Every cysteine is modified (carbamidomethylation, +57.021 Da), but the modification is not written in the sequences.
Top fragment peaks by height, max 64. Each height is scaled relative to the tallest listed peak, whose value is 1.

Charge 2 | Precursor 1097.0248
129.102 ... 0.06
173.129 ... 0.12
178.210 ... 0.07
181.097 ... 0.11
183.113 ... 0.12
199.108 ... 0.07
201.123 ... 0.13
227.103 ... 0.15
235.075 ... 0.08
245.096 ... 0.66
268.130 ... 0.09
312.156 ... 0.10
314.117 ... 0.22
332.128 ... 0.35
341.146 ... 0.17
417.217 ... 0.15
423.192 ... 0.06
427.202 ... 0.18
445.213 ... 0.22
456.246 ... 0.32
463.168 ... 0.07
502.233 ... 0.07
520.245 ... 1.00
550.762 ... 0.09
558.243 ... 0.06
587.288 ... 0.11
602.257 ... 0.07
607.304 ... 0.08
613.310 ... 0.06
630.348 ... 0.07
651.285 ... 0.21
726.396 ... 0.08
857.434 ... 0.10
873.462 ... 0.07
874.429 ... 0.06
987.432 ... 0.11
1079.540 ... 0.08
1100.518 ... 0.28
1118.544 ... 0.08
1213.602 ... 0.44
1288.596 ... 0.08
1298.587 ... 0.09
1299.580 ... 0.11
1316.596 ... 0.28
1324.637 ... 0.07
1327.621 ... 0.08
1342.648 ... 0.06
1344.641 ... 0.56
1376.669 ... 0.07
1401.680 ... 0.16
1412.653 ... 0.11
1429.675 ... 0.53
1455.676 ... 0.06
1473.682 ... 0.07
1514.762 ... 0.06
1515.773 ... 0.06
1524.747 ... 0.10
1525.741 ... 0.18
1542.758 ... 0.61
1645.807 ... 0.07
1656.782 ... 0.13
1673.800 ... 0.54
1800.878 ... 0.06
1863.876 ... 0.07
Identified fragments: {"a2": 173.129, "b2-H2O": 183.113, "internal EP-CO": 199.108, "b2": 201.123, "internal EP": 227.103, "internal M[+15.9949]S": 235.075, "internal PM[+15.9949]": 245.096, "b3-H2O": 312.156, "internal PM[+15.9949]S-H2O": 314.117, "internal PM[+15.9949]S": 332.128, "internal PEN": 341.146, "y4": 423.192, "internal PM[+15.9949]SL": 445.213, "y5-CH4SO": 456.246, "internal MPM[+15.9949]S": 463.168, "y5-H2O": 502.233, "y5": 520.245, "y6-CH4SO": 587.288, "internal PENFN": 602.257, "y6": 651.285, "a11": 1288.596, "b11-H2O": 1298.587, "b11-H2O isotope": 1299.580, "b11": 1316.596, "y12": 1376.669, "a12": 1401.680, "b12-NH3": 1412.653, "b12": 1429.675, "a13": 1514.762, "a13 isotope": 1515.773, "b13-H2O": 1524.747, "b13-NH3": 1525.741, "b13": 1542.758, "a14": 1645.807, "b14-NH3": 1656.782, "b14": 1673.800, "y16": 1863.876}
Sequence: LSEPENFNFTHLIMPM[+15.9949]SLG (prob. 99%)
Elemental formula: C98H149N23O30S2
Precursor error: +3.1 ppm
Measured neutral mass: 2192.035 Da
Residues the ladder does not order: L1-S2, P4-F7, N8-H11, M16-G19

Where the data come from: Origin (species): Borreliella burgdorferi. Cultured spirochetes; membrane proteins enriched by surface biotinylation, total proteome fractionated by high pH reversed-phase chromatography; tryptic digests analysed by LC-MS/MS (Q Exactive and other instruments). The sample: run type: fraction series; strain: B31-5A4; extract: total proteome, high pH reversed-phase fractionation; fraction: fraction 8.